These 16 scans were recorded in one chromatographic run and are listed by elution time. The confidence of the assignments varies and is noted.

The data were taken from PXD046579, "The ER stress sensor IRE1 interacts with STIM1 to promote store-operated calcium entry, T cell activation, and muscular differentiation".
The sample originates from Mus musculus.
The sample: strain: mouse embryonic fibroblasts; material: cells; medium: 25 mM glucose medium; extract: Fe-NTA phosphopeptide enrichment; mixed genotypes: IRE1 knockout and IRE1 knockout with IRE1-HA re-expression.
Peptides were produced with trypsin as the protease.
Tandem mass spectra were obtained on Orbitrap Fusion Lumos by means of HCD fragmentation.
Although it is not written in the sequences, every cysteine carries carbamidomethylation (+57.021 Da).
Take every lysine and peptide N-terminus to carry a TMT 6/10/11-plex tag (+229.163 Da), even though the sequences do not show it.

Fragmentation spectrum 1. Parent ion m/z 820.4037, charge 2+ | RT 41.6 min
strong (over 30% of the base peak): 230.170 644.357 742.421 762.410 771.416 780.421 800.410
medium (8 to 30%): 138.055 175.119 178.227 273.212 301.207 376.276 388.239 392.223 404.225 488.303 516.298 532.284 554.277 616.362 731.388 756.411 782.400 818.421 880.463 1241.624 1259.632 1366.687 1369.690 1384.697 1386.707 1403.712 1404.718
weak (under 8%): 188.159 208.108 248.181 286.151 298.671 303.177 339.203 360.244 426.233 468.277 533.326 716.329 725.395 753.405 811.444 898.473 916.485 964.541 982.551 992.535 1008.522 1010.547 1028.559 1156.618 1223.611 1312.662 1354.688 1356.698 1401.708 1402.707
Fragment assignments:
y1 +R	175.119
y2 +Q	303.177
y3 +T	404.225
y4 +Q	532.284
y6 +PI	742.421
b1 +A	301.207
b2 +S	388.239
b3 +Q	516.298
b4 +Q	644.357
b5 +S	731.388
y2-NH3	286.151
y6-NH3	725.395
y7-H3PO4	811.444
y8-H3PO4	898.473
y11-H3PO4	1241.624
b6-H3PO4	800.410
b8-H3PO4	1010.547
a1	273.212
a2	360.244
a3	488.303
a4	616.362
parent-H3PO4 2+	771.416
internal-PIQ	339.203
whole tag	230.170
Proposed peptide: ASQQSS(ph)PIQTQR (confidence 99%)
Chemical formula: C61[13C]4H112N20[15N]O26P; Protein's organism: Mus musculus; Measured neutral mass: 1638.793 Da

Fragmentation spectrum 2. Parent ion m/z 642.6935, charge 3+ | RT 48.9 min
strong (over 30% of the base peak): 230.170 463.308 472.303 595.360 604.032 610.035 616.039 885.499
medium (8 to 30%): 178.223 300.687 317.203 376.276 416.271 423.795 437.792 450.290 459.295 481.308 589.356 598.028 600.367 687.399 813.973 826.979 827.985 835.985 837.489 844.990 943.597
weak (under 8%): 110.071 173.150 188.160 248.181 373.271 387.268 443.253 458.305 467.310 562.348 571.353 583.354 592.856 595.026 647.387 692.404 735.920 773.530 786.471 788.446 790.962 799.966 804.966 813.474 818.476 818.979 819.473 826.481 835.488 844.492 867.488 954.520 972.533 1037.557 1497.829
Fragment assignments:
y1 +K	376.276
y2 +S	463.308
y3 +H	600.367
y3 2+	300.687
y4 +S	687.399
y5 +T	788.446
y6 +P	885.499
y6 2+	443.253
b1 +S	317.203
b2 +V	416.271
b3 +K	773.530
b3 2+	387.268
b4 2+ +T	437.792
y6-H2O	867.488
y7-H3PO4	954.520
b5-H3PO4	943.597
b5-H3PO4 2+	472.303
b7-H3PO4 2+	571.353
parent-H3PO4 3+	610.035
immonium H	110.071
whole tag	230.170
Proposed peptide: SVKTS(ph)PTSHSK (confidence 98%)
Chemical formula: C72[13C]12H144N18[15N]3O27P; Protein's organism: Mus musculus; Measured neutral mass: 1925.059 Da

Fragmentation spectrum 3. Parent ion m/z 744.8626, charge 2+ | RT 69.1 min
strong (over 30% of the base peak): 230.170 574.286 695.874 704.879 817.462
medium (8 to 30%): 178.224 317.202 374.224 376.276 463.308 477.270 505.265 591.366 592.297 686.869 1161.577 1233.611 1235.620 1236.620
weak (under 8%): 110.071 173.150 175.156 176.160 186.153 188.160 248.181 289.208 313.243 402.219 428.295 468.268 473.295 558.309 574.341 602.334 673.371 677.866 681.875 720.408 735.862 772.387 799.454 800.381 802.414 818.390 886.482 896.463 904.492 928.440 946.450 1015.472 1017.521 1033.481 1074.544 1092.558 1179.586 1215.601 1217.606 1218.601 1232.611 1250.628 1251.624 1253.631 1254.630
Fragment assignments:
y1 +K	376.276
y2 +S	463.308
y3 +Q	591.366
y4 +E	720.408
y5 +P	817.462
b1 +S	317.202
b2 +G	374.224
b3 +M	505.265
y3-NH3	574.341
y5-H2O	799.454
y6-H3PO4	886.482
y7-H3PO4	1017.521
y8-H3PO4	1074.544
b4-H3PO4	574.286
b6-H3PO4	800.381
b7-H3PO4	928.440
b8-H3PO4	1015.472
a1	289.208
a3	477.270
parent-H3PO4 2+	695.874
parent-H2O 2+	735.862
whole tag	230.170
Proposed peptide: SGMS(ph)PEQSK (confidence 99%)
Chemical formula: C53[13C]8H104N13[15N]2O23PS; Protein's organism: Mus musculus; Measured neutral mass: 1487.711 Da

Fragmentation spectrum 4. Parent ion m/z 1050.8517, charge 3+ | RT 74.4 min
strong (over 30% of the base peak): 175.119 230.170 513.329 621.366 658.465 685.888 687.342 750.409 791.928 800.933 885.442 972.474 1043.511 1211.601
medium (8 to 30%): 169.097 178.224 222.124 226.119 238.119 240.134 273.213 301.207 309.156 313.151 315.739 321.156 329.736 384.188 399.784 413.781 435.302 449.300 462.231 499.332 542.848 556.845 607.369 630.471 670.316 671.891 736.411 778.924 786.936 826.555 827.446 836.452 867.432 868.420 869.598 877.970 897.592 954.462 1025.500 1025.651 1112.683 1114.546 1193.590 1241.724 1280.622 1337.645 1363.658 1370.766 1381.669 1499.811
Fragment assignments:
y1 +R	175.119
y4 +SAE	462.231
y6 +PQ	687.342
y8 +PT	885.442
y9 +S	972.474
y10 +A	1043.511
y11 +A	1114.546
y12 +P	1211.601
b1 +A	301.207
b2 +K	658.465
b2 2+	329.736
b4 +PA	826.555
b4 2+	413.781
b5 +A	897.592
b5 2+	449.300
b6 +Q	1025.651
b6 2+	513.329
b7 +S	1112.683
b7 2+	556.845
b8 +E	1241.724
b8 2+	621.366
b9 +E	1370.766
b9 2+	685.888
b10 +E	1499.811
b10 2+	750.409
b11 2+ +T	800.933
b12 2+ +A	836.452
y6-NH3	670.316
y8-H2O	867.432
y8-NH3	868.420
y9-H2O	954.462
y10-H2O	1025.500
y12-H2O	1193.590
y13-H3PO4	1280.622
y14-H3PO4	1381.669
b11-H2O 2+	791.928
b12-H2O 2+	827.446
b13-H2O 2+	877.970
a1	273.213
a2	630.471
a5	869.598
internal-PA	169.097
internal-PQ	226.119
internal-PAA	240.134
internal-PQS	313.151
internal-PQSA	384.188
whole tag	230.170
Proposed peptide: AKPAAQSEEETATS(ph)PAASPTPQSAER (confidence 90%) / AKPAAQSEEETAT(ph)SPAASPTPQSAER (confidence 5%)
Chemical formula: C123[13C]8H215N34[15N]2O51P; Protein's organism: Mus musculus; Measured neutral mass: 3149.533 Da

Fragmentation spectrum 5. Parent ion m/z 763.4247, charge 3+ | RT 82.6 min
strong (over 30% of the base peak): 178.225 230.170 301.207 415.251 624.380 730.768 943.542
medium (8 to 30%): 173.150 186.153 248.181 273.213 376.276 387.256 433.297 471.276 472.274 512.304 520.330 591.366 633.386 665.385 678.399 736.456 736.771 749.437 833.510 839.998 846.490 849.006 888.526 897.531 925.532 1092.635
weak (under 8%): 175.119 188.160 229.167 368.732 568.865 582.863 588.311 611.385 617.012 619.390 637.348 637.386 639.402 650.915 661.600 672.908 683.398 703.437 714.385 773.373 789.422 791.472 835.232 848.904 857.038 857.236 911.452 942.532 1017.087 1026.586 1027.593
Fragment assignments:
y1 +K	376.276
y2 +G	433.297
y3 +S	520.330
y4 +A	591.366
y5 +S	678.399
y6 +A	749.437
y7 +P	846.490
y8 +P	943.542
y8 2+	472.274
b1 +A	301.207
b2 +N	415.251
b3 +P	512.304
b7 2+	582.863
y8-H2O	925.532
y9-H3PO4	1026.586
y12-H3PO4 2+	791.472
y13-H3PO4 2+	839.998
y14-H3PO4 2+	888.526
b8-H3PO4 2+	624.380
b9-H3PO4 2+	672.908
a1	273.213
a2	387.256
parent-H3PO4 3+	730.768
whole tag	230.170
y9-H3PO4 isotope	1027.593
Proposed peptide: ANPPPTKT(ph)PPASASGK (confidence 98%)
Chemical formula: C90[13C]12H170N22[15N]3O31P; Protein's organism: Mus musculus; Measured neutral mass: 2287.252 Da

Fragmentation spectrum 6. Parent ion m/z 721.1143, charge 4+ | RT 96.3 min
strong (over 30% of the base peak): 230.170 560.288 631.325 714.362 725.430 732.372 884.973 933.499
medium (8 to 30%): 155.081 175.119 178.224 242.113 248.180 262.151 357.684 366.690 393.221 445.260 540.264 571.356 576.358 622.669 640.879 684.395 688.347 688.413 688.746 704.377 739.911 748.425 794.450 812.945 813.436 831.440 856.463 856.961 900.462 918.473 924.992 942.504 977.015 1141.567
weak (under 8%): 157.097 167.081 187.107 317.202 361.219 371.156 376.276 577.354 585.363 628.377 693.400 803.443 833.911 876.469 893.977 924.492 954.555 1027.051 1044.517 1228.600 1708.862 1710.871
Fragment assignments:
y1 +R	175.119
y2 +S	262.151
y3 +V	361.219
y5 +PI	571.356
y6 +G	628.377
y7 +P	725.430
b1 +S	317.202
b2 +Q	445.260
b3 +D	560.288
b4 +A	631.325
b5 +T	732.372
b6 +V	831.440
b7 +S	918.473
y8-H3PO4	794.450
y9-H3PO4 2+	576.358
y10-H3PO4 2+	640.879
y11-H3PO4 2+	684.395
y12-H3PO4 2+	748.425
y13-H3PO4 2+	812.945
y14-H3PO4 2+	856.463
y15-H3PO4 2+	884.973
y16-H3PO4 2+	933.499
y17-H3PO4 2+	977.015
b5-H2O	714.362
b6-H2O	813.436
b7-H2O	900.462
b10-H2O	1141.567
a5	704.377
a6	803.443
internal-PG	155.081
internal-VS	187.107
internal-SPG	242.113
internal-PGSE	371.156
whole tag	230.170
y14-H3PO4 2+ isotope	856.961
Proposed peptide: SQDATVSPGSEQSEKS(ph)PGPIVSR (confidence 99%)
Chemical formula: C112[13C]8H200N31[15N]2O46P; Protein's organism: Mus musculus; Measured neutral mass: 2880.428 Da

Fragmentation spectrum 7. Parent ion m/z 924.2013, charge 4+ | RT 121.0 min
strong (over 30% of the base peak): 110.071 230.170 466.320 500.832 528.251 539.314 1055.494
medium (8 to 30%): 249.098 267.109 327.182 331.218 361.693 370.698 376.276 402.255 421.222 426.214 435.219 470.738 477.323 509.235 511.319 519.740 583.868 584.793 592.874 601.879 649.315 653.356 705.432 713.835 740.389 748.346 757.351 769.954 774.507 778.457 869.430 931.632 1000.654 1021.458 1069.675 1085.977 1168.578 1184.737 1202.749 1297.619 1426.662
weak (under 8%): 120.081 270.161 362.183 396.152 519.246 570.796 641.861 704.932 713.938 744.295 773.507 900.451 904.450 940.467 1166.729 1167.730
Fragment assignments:
y1 +K	376.276
y2 +T	477.323
y4 +PK	931.632
y4 2+	466.320
y7 2+ +PSS(ph)	641.861
b1 +T	331.218
b2 +A	402.255
b3 +H	539.314
b3 2+	270.161
b4 +N	653.356
b4 2+	327.182
b5 +S	740.389
b5 2+	370.698
b6 +E	869.430
b6 2+	435.219
b7 +A	940.467
b7 2+	470.738
b8 +D	1055.494
b8 2+	528.251
b9 +L	1168.578
b9 2+	584.793
b10 +E	1297.619
b10 2+	649.315
b11 +E	1426.662
b11 2+	713.835
b12 2+ +S	757.351
y5-H3PO4	1000.654
y5-H3PO4 2+	500.832
y7-H3PO4	1184.737
y7-H3PO4 2+	592.874
y9-H3PO4 2+	713.938
y10-H3PO4 2+	778.457
b5-H2O 2+	361.693
b5-NH3 2+	362.183
b6-H2O 2+	426.214
b8-H2O 2+	519.246
b8-NH3 2+	519.740
b12-H2O 2+	748.346
a3	511.319
internal-EH-H2O	249.098
internal-EH	267.109
internal-EHE	396.152
internal-EHEL	509.235
immonium H	110.071
immonium F	120.081
whole tag	230.170
Proposed peptide: TAHNSEADLEESFNEHELEPSS(ph)PKTK (confidence 99%)
Chemical formula: C147[13C]12H249N37[15N]3O58P; Protein's organism: Mus musculus; Measured neutral mass: 3692.776 Da

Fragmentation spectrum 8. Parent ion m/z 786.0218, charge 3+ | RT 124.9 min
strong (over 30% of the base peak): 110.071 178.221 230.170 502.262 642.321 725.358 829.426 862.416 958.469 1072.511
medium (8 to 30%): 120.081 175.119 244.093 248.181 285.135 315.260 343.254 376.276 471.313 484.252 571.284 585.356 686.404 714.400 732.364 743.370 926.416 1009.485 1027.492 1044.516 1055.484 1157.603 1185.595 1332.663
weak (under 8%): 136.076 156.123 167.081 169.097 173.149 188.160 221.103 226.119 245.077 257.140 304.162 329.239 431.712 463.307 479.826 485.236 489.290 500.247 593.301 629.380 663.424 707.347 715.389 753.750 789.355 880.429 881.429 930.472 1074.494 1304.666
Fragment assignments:
y1 +R	175.119
y2 +E	304.162
y4 +PT	502.262
b1 +L	343.254
b2 +Q	471.313
b3 +N	585.356
b4 +E	714.400
b5 +D	829.426
b6 +E	958.469
b7 +N	1072.511
b8 +I	1185.595
b9 +F	1332.663
y4-H2O	484.252
y4-NH3	485.236
y5-H3PO4	571.284
y6-H3PO4	642.321
y7-H3PO4	789.355
y8-H3PO4	926.416
b7-NH3	1055.484
a1	315.260
a4	686.404
a6	930.472
a7	1044.516
a8	1157.603
a9	1304.666
internal-NE	244.093
internal-ED	245.077
internal-FH-CO	257.140
internal-FH	285.135
immonium H	110.071
immonium F	120.081
whole tag	230.170
Proposed peptide: LQNEDENIFHM(ox)AS(ph)PTER (confidence 99%)
Chemical formula: C93[13C]4H152N26[15N]O37PS; Protein's organism: Mus musculus; Measured neutral mass: 2355.044 Da

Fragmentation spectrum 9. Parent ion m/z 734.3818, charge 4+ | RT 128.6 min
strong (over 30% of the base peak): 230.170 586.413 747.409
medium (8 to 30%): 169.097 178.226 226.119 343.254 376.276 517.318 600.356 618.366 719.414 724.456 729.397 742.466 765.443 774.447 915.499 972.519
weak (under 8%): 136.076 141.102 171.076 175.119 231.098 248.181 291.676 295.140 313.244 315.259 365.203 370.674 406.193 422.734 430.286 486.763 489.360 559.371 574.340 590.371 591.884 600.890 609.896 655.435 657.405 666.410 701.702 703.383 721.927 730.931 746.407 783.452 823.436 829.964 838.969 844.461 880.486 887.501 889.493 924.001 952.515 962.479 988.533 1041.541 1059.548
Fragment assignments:
y1 +K	376.276
y2 +L	489.360
y3 +P	586.413
y10 2+	823.436
b1 +L	343.254
b2 +S	430.286
b3 +S	517.318
b4 +T	618.366
b5 +E	747.409
b6 +P	844.461
b7 +A	915.499
b8 +G	972.519
b9 +S	1059.548
y4-H3PO4	655.435
y5-H3PO4	742.466
y7-H3PO4 2+	600.890
y8-H3PO4 2+	666.410
y9-H3PO4 2+	730.931
y10-H3PO4 2+	774.447
y11-H3PO4 2+	838.969
y12-H3PO4 2+	889.493
b4-H2O	600.356
b5-H2O	729.397
b9-H2O	1041.541
a1	315.259
a4	590.371
a5	719.414
a7	887.501
internal-PA-CO	141.102
internal-PA	169.097
internal-PAG	226.119
internal-TE	231.098
whole tag	230.170
Proposed peptide: LSSTEPAGSTESEMTKSS(ph)PLK (confidence 80%) / LSSTEPAGSTESEMTKS(ph)SPLK (confidence 10%) / LSSTEPAGSTESEMT(ph)KSSPLK (confidence 5%)
Protein's organism: Mus musculus; Measured neutral mass: 2933.498 Da

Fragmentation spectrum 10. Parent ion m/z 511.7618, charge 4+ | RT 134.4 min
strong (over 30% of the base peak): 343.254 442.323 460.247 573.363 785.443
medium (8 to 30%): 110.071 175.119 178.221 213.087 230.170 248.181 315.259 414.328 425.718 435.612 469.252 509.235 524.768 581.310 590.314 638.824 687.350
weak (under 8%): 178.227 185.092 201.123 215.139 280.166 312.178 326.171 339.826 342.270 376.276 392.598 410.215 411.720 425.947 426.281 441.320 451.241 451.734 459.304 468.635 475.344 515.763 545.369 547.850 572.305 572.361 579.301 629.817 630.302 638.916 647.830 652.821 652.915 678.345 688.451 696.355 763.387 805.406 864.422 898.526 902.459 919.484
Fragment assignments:
y1 +R	175.119
y2 +H	312.178
y8 2+	509.235
y8 3+	339.826
y10 2+ +LE	630.302
b1 +I	343.254
b2 +V	442.323
b3 +M	573.363
b5 +PD	785.443
b6 +L	898.526
y5-H3PO4	579.301
y7-H3PO4 2+	411.720
y8-H3PO4	919.484
y8-H3PO4 2+	460.247
y9-H3PO4 2+	524.768
y10-H3PO4 2+	581.310
y11-H3PO4 2+	638.824
y12-H3PO4 2+	687.350
a1	315.259
a2	414.328
a3	545.369
internal-PS	185.092
internal-PD	213.087
internal-PDL	326.171
immonium H	110.071
whole tag	230.170
Proposed peptide: IVMPDLEPSRS(ph)PTHR (confidence 65%) / IVMPDLEPSRSPT(ph)HR (confidence 30%) / IVMPDLEPS(ph)RSPTHR (confidence 5%)
Protein's organism: Mus musculus; Measured neutral mass: 2043.018 Da

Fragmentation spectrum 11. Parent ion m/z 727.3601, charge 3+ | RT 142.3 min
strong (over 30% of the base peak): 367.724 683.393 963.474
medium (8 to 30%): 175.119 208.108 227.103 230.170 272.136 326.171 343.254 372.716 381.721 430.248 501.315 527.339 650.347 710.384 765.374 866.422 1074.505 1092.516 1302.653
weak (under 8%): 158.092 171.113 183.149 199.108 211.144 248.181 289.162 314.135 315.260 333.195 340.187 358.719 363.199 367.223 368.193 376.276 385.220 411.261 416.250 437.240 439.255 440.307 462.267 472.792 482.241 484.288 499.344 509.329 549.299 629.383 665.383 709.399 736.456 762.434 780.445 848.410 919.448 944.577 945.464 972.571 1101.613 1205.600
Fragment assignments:
y1 +R	175.119
y3 +TS	363.199
y4 +V	462.267
y5 +S	549.299
y6 +T	650.347
y7 +D	765.374
y8 +T	866.422
y9 +P	963.474
y9 2+	482.241
y10 +E	1092.516
y11 +L	1205.600
y12 +P	1302.653
b1 +L	343.254
b2 +P	440.307
b3 +S	527.339
y1-NH3	158.092
y8-H2O	848.410
y9-H2O	945.464
y10-H2O	1074.505
b3-H2O	509.329
b5-H3PO4	683.393
b6-H3PO4	780.445
a1	315.260
a3	499.344
internal-PT-CO	171.113
internal-PL-CO	183.149
internal-PT	199.108
internal-PL	211.144
internal-EP	227.103
internal-PTD	314.135
internal-PLE	340.187
internal-PPLE	437.240
whole tag	230.170
Proposed peptide: LPSSS(ph)PPLEPTDTSVTSR (confidence 70%) / LPSS(ph)SPPLEPTDTSVTSR (confidence 25%)
Protein's organism: Mus musculus; Measured neutral mass: 2179.058 Da

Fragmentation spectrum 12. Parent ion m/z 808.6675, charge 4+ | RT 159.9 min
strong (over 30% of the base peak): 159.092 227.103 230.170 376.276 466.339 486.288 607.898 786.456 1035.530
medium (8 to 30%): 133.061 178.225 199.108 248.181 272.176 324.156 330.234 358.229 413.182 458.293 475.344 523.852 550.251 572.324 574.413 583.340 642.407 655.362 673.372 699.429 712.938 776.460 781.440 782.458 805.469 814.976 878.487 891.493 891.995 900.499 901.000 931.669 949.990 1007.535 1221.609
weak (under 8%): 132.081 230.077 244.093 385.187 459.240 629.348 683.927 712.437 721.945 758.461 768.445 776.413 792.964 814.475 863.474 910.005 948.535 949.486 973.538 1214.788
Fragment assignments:
y1 +K	376.276
y2 +V	475.344
y3 +V	574.413
y4 +K	931.669
y4 2+	466.339
y5 2+ +D	523.852
y7 +PA	1214.788
y7 2+	607.898
y14 2+	949.486
b1 +Q	358.229
b2 +Q	486.288
b3 +P	583.340
b7	1035.530
b8 +W	1221.609
y8-H3PO4 2+	642.407
y12-H3PO4 2+	814.475
y14-H3PO4 2+	900.499
a1	330.234
a2	458.293
a7	1007.535
internal-PE-CO	199.108
internal-PE	227.103
internal-GDG	230.077
internal-GEG	244.093
internal-PPE	324.156
internal-PEW	413.182
internal-PPEPE	550.251
immonium W	159.092
whole tag	230.170
y14-H3PO4 2+ isotope	901.000
y14 2+ isotope	949.990
Proposed peptide: QQPPEPEWIGDGEGTS(ph)PADKVVK (confidence 98%)
Chemical formula: C132[13C]12H227N31[15N]3O47P; Protein's organism: Mus musculus; Measured neutral mass: 3230.641 Da

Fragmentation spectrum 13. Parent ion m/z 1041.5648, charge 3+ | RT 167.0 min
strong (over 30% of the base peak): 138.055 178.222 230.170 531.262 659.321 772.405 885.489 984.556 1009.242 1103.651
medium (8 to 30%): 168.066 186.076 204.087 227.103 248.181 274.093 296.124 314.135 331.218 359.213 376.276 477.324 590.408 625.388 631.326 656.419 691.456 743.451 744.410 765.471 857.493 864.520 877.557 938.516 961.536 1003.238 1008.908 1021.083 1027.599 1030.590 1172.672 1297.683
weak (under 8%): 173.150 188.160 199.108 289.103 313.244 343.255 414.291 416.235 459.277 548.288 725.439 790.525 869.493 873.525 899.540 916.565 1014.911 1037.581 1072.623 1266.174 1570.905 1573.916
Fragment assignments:
y1 +K	376.276
y2 +T	477.324
y3 +L	590.408
y4 +T	691.456
y5 +V	790.525
y6 +S	877.557
y8 +PE	1103.651
b1 +E	359.213
b2 +G	416.235
b3 +D	531.262
b4 +Q	659.321
b5 +L	772.405
b6 +I	885.489
b7 +V	984.556
b10 +PSE	1297.683
y9-H3PO4	1172.672
y10-H3PO4 2+	765.471
y12-H3PO4 2+	864.520
y15-H3PO4 2+	1021.083
b14-H3PO4 2+	961.536
a1	331.218
a4	631.326
a5	744.410
a6	857.493
parent-H3PO4 3+	1008.908
internal-PT	199.108
internal-EP	227.103
internal-PSE-H2O	296.124
internal-PSE	314.135
internal-PSEPTK	869.493
whole tag	230.170
Proposed peptide: EGDQLIVPSEPTKS(ph)PESVTLTK (confidence 98%)
Chemical formula: C126[13C]12H232N28[15N]3O47P; Protein's organism: Mus musculus; Measured neutral mass: 3121.673 Da

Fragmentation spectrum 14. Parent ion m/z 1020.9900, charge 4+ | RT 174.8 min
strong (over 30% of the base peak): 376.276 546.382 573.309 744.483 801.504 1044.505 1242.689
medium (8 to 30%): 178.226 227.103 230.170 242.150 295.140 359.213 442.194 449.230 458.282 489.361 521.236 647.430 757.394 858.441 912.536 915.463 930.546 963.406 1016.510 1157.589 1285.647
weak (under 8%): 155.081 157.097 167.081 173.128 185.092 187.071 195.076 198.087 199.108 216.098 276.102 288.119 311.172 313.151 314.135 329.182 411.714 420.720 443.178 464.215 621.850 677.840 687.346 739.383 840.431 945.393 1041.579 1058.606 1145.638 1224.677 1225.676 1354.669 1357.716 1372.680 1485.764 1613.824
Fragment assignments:
y1 +K	376.276
y2 +L	489.361
y3 +G	546.382
y4 +T	647.430
y5 +P	744.483
y6 +G	801.504
y7 +E	930.546
y8 +Q	1058.606
y9 +S	1145.638
y10 +P	1242.689
y10 2+	621.850
y11 +D	1357.716
b1 +E	359.213
b2 +V	458.282
b3 +D	573.309
b5 +PS	757.394
b6 +T	858.441
b7 +G	915.463
b8 +E	1044.505
b9 +L	1157.589
b10 +Q	1285.647
b11 +S	1372.680
b12 +L	1485.764
b13 +Q	1613.824
y7-H2O	912.536
y8-NH3	1041.579
y10-H2O	1224.677
b5-H2O	739.383
b6-H2O	840.431
b11-H2O	1354.669
a8	1016.510
internal-GP	155.081
internal-PS-CO	157.097
internal-PS-H2O	167.081
internal-PS	185.092
internal-GE	187.071
internal-QS-H2O	198.087
internal-PT	199.108
internal-QS	216.098
internal-PE	227.103
internal-LQ	242.150
internal-QM(ox)	276.102
internal-TGE	288.119
internal-PSQ-H2O	295.140
internal-LQS-H2O	311.172
internal-PSQ	313.151
internal-LQS	329.182
internal-PSQE	442.194
whole tag	230.170
y10-H2O isotope	1225.676
Proposed peptide: EVDPSTGELQSLQM(ox)PES(ph)EGPSSLDPSQEGPTGLK (confidence 35%) / EVDPSTGELQSLQM(ox)PESEGPS(ph)SLDPSQEGPTGLK (confidence 35%) / EVDPSTGELQSLQM(ox)PESEGPSS(ph)LDPSQEGPTGLK (confidence 30%)
Protein's organism: Mus musculus; Measured neutral mass: 4079.931 Da

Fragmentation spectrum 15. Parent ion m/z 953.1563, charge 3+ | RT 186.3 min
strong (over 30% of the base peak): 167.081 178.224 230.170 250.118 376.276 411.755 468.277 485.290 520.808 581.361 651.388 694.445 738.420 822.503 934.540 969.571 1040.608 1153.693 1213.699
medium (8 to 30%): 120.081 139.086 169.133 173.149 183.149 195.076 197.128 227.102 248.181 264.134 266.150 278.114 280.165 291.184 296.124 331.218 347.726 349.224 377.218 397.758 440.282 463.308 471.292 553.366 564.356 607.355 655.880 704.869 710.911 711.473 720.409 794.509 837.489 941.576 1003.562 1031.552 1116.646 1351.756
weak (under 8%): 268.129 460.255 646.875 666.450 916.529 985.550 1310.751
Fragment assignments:
y1 +K	376.276
y2 +S	463.308
y3 +T	564.356
y4 +S	651.388
y5 +S	738.420
y6 +V	837.489
y7 +P	934.540
y11 2+	704.869
b1 +T	331.218
b2 +H	468.277
b3 +L	581.361
b3 2+	291.184
b4 +L	694.445
b4 2+	347.726
b5 +Q	822.503
b5 2+	411.755
b6 +F	969.571
b6 2+	485.290
b7 +A	1040.608
b7 2+	520.808
b8 +L	1153.693
y5-H2O	720.409
y7-H2O	916.529
y8-H3PO4	1003.562
y9-H3PO4	1116.646
y10-H3PO4	1213.699
y10-H3PO4 2+	607.355
y11-H3PO4	1310.751
y11-H3PO4 2+	655.880
b10-H3PO4	1351.756
a2	440.282
a3	553.366
a4	666.450
a5	794.509
a6	941.576
internal-PV-CO	169.133
internal-PV	197.128
internal-LQFA	460.255
immonium F	120.081
whole tag	230.170
Proposed peptide: THLLQFALES(ph)PPIS(ph)PVSSTSK (confidence 99%)
Chemical formula: C117[13C]8H205N27[15N]2O42P2; Protein's organism: Mus musculus; Measured neutral mass: 2856.447 Da

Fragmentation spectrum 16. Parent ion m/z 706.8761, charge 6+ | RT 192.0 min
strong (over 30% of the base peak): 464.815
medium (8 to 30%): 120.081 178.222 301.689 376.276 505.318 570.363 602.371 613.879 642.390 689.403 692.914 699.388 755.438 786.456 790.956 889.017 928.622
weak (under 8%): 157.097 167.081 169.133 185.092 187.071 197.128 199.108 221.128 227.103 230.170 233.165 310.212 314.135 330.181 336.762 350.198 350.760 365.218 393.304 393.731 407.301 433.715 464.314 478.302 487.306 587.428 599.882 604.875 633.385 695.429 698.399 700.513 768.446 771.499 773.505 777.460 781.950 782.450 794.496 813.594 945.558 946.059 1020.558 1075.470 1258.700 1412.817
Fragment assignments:
y1 +K	376.276
y2 +E	505.318
y3 +P	602.371
y3 2+	301.689
y4 +S	689.403
y5 +P	786.456
y5 2+	393.731
y7 +SF	1020.558
b1 +K	587.428
b2 +I	700.513
b2 2+	350.760
b3 +L	813.594
b3 2+	407.301
b4 +D	928.622
b4 2+	464.815
b6 2+ +PN	570.363
b7 2+ +S	613.879
b8 2+ +G	642.390
b9 +E	1412.817
b10 2+ +P	755.438
b11 2+ +A	790.956
b13 2+ +PV	889.017
b14 2+ +L	945.558
y2-H2O	487.306
y5-H2O	768.446
b7-H2O 2+	604.875
b8-H2O 2+	633.385
b9-NH3 2+	698.399
b11-H2O 2+	781.950
b11-NH3 2+	782.450
internal-PS-CO	157.097
internal-PS-H2O	167.081
internal-PV-CO	169.133
internal-PS	185.092
internal-GE	187.071
internal-PV	197.128
internal-PT	199.108
internal-EP	227.103
internal-PVL	310.212
internal-PTD	314.135
internal-PAPV	365.218
internal-PAPVL	478.302
immonium F	120.081
whole tag	230.170
b14 2+ isotope	946.059
Proposed peptide: KILDPNSGEPAPVLSS(ph)PTPTDLSTFLSFPSPEK (confidence 45%) / KILDPNSGEPAPVLSSPT(ph)PTDLSTFLSFPSPEK (confidence 20%) / KILDPNSGEPAPVLSSPTPTDLS(ph)TFLSFPSPEK (confidence 10%) / KILDPNSGEPAPVLS(ph)SPTPTDLSTFLSFPSPEK (confidence 10%) / another sequence or form (confidence 15%)
Protein's organism: Mus musculus; Measured neutral mass: 4235.213 Da